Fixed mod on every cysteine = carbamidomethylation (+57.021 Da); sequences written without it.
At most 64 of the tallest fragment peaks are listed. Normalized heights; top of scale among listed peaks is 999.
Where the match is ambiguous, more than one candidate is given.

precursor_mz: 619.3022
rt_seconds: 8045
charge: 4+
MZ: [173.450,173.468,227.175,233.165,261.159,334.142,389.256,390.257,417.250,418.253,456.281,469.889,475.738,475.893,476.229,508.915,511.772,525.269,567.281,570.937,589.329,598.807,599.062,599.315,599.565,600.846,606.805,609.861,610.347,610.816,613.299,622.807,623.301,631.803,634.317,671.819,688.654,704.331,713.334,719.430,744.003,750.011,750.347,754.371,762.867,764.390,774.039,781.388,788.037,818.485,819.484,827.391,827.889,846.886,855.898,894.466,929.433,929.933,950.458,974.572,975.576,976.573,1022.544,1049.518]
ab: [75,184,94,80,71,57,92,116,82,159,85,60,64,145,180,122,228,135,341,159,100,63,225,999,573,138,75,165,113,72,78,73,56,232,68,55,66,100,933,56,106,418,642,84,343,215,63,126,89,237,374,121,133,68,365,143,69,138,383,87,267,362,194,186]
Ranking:
* ILGEGFFGEVYEGVYTN[Deamidated]HKGEK, probability 25%
Fragment annotation: [(227.175, "b2"), (334.142, "int. EGF"), (475.893, "y12+++"), (476.229, "y12+++ M+1"), (508.915, "y13+++"), (567.281, "y10++"), (570.937, "y15+++"), (599.315, "b6-H2O"), (631.803, "y11++"), (704.331, "y12-H2O++"), (713.334, "y12++"), (750.011, "y20+++"), (750.347, "y20+++ M+1"), (762.867, "y13++"), (764.390, "b7"), (827.391, "y14++"), (827.889, "y14++ M+1"), (846.886, "y15-H2O++"), (855.898, "y15++"), (929.433, "y16++"), (929.933, "y16++ M+1"), (950.458, "b9"), (1049.518, "b10")]

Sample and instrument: The sample was sourced from Mus musculus. Proteins were cut into peptides with trypsin. Peptides were fragmented with CID and the spectra were recorded on LTQ Orbitrap Elite.